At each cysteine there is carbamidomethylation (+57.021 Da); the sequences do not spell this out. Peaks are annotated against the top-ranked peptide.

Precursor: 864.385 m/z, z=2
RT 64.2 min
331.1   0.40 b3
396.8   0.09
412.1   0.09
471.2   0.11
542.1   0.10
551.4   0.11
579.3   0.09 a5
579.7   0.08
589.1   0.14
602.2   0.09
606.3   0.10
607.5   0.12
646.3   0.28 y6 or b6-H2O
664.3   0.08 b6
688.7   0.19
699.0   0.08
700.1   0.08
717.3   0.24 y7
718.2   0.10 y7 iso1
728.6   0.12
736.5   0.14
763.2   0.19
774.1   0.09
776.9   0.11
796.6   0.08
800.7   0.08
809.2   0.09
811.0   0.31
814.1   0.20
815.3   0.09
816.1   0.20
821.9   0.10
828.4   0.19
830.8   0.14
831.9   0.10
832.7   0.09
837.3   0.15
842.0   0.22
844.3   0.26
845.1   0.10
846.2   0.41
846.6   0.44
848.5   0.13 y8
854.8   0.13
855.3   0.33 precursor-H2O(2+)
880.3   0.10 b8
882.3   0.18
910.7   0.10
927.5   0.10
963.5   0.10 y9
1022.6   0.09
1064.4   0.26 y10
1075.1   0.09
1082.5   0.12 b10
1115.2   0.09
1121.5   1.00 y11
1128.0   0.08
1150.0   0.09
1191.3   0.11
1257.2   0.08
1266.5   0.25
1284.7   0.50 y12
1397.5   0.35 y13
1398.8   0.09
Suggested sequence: CAVLYGTDMANAQDAK, 0.99
Modified residues: only the fixed ones | Explained intensity: 38% | Bond coverage: 8 of 15 | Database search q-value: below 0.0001 | Organism: Prymnesium parvum | Precursor neutral mass: 1726.755 Da

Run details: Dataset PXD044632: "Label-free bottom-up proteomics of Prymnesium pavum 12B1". Sampled organism(s): Prymnesium parvum. Recorded for this sample: strain: 12B1; material: lyophilized cell pellet; extract: tryptic peptides (urea/SDS lysate). The digesting enzyme was trypsin. Spectra were recorded on Orbitrap Fusion using CID fragmentation. Low-resolution MS/MS; allow 0.5 m/z on fragment masses.